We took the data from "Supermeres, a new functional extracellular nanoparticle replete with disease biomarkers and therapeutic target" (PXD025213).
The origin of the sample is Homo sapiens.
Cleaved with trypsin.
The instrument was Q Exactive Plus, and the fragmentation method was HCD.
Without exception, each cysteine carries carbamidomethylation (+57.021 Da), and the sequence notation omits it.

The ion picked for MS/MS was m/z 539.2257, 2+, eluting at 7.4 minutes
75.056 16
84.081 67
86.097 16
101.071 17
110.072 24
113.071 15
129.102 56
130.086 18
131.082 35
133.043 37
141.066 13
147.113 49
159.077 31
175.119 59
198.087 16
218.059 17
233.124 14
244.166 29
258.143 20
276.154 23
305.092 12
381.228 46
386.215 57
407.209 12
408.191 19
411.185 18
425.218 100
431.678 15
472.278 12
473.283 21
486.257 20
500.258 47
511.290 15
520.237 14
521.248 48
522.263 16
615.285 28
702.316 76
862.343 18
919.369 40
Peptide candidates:
- ASGCSDNPNR (confidence 99%)
Modifications: only the fixed ones | Precursor mass error: +5.9 ppm | Cleavages seen: 7 of 9 | From protein: Proprotein convertase subtilisin/kexin type 5 (PCSK5, Q92824) | Residues: 491-500 | Taxon: Homo sapiens | Precursor neutral mass: 1076.437 Da
Peak labels:
175.12 → y1
386.22 → y3
500.26 → y4
615.29 → y5
702.32 → y6
862.34 → y7
431.68 → y7 2+
919.37 → y8
159.08 → b2
141.07 → b2-H2O
198.09 → b3-H2O
131.08 → a2
305.09 → internal SGC
133.04 → imm C(cam)